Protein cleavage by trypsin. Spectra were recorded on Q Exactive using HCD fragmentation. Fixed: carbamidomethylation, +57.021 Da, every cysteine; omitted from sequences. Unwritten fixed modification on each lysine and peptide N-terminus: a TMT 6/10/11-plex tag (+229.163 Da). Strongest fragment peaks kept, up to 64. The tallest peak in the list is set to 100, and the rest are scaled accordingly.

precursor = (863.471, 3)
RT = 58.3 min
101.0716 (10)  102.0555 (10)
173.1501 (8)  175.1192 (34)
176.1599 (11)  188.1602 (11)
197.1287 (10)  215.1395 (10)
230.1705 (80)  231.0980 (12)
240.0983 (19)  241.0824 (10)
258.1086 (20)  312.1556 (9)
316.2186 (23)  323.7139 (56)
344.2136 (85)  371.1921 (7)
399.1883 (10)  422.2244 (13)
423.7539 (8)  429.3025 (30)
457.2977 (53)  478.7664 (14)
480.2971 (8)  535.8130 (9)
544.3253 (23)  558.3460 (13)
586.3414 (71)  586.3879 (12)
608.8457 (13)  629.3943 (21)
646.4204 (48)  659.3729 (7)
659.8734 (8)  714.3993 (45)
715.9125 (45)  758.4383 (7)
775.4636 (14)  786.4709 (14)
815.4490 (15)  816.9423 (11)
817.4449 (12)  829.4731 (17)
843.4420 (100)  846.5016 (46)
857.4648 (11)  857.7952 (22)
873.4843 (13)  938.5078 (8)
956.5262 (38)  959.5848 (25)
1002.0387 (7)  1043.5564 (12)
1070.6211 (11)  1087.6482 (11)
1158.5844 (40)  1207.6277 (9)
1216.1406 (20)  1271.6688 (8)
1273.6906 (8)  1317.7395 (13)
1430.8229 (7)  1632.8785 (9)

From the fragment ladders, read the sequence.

The neutral mass of the precursor (m/z 863.471, 3+) is 2587.391 Da.

y series (read from the C-terminus; start 19.018, water plus a proton):
y1 175.1192: +156.1014 = R
y 646.4204: +471.3012 = maybe K(+229.16) + N; order not shown
y 775.4636: +129.0432 = E
y 846.5016: +71.0380 = A
y 959.5848: +113.0832 = L/I
y 1087.6482: +128.0634 = Q
y 1317.7395: +230.0913 = maybe E + T, or M + V; order not shown
y 1430.8229: +113.0834 = L/I
y 1632.8785: +202.0556 = maybe D + S; order not shown
Interval from the last y ion to the full peptide (MH+): 955.52 = residues not identified by this step

b-ion ladder, read starting at the N-terminus, from a single proton (1.007):
b1 344.2136: +343.2063 = N with the terminal +229.16
b2 457.2977: +113.0841 = L/I
b3 586.3414: +129.0437 = tentatively E
b4 714.3993: +128.0579 = Q
b5 843.4420: +129.0427 = E
b6 956.5262: +113.0842 = L/I
b7 1043.5564: +87.0302 = S
b8 1158.5844: +115.0280 = D
b9 1271.6688: +113.0844 = L/I

So far the sequence reads NL[gap 129.0437]QELSDL[gap 230.0913]QLAE[gap 471.3012]R, with masses in place of the unread parts. L stands for leucine or isoleucine, which have the same mass.

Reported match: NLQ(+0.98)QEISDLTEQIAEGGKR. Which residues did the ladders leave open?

129.0437: Q(+0.98), 129.043 by calculation
230.0913: TE, 230.090 by calculation
471.3012: GGK(+229.16), 471.301 by calculation
Peptide mass: 2587.386 Da (calculated).

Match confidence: near certain, 99%
Marked peaks: 175.1192 y1, 646.4204 y4, 323.7139 y4++, 775.4636 y5, 846.5016 y6, 423.7539 y6++, 959.5848 y7, 480.2971 y7++, 1087.6482 y8, 544.3253 y8++, 608.8457 y9++, 1317.7395 y10, 659.3729 y10++, 1430.8229 y11, 715.9125 y11++, 1632.8785 y13, 816.9423 y13++, 873.4843 y14++, 1002.0387 y16++, 344.2136 b1, 457.2977 b2, 586.3414 b3, 714.3993 b4, 843.4420 b5, 956.5262 b6, 1043.5564 b7, 1158.5844 b8, 1271.6688 b9, 629.3943 y4-NH3, 758.4383 y5-NH3, 829.4731 y6-NH3, 1070.6211 y8-NH3, 535.8130 y8-NH3++, 938.5078 b6-H2O, 316.2186 a1, 429.3025 a2, 558.3460 a3, 815.4490 a5, 857.4648 prec-H2O+++, 857.7952 prec-NH3+++, 197.1287 internal LT-H2O, 215.1395 internal LT, 231.0980 internal TE, 258.1086 internal Q(+0.98)Q, 371.1921 internal LQ(+0.98)Q, 101.0716 imm(Q), 102.0555 imm(E), 230.1705 intact tag, 659.8734 y10++ M+1, 817.4449 y13++ M+1